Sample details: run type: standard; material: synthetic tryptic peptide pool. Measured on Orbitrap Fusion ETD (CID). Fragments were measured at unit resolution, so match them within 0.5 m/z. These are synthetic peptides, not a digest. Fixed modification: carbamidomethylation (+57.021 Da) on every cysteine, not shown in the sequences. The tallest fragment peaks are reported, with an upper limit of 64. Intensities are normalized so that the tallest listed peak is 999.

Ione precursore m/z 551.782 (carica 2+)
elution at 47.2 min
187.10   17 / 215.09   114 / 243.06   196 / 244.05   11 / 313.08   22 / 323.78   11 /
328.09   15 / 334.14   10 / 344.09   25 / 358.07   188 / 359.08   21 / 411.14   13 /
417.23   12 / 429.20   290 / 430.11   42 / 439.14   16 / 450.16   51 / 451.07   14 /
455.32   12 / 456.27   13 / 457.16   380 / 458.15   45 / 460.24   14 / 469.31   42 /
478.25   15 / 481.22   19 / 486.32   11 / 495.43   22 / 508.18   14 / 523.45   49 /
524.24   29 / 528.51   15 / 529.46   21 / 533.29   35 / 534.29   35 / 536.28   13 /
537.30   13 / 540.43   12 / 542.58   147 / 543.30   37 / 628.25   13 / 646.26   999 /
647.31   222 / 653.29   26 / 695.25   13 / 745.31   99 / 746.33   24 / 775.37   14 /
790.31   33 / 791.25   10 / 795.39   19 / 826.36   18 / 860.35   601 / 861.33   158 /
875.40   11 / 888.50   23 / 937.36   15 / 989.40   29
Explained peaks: 313.08 = y2 +FF | 450.16 = y3 +H | 646.26 = y5 +PV | 745.31 = y6 +V | 860.35 = y7 +D | 989.40 = y8 +E | 243.06 = b2 +LE | 358.07 = b3 +D | 457.16 = b4 +V | 653.29 = b6 +PV | 790.31 = b7 +H | 469.31 = b8++ +F | 215.09 = a2 | 429.20 = a4 | 542.58 = parent-H2O++ | 359.08 = b3 isotope | 451.07 = y3 isotope | 458.15 = b4 isotope | 647.31 = y5 isotope | 746.33 = y6 isotope | 791.25 = b7 isotope | 861.33 = y7 isotope
Call: LEDVPVHFF, high, 99%
Calculated monoisotopic mass: 1101.5495 Da; Explained intensity: 85%; Bond coverage: 7 of 8; Observed mass: 1101.549 Da; Residues whose order the peaks leave open: P5-V6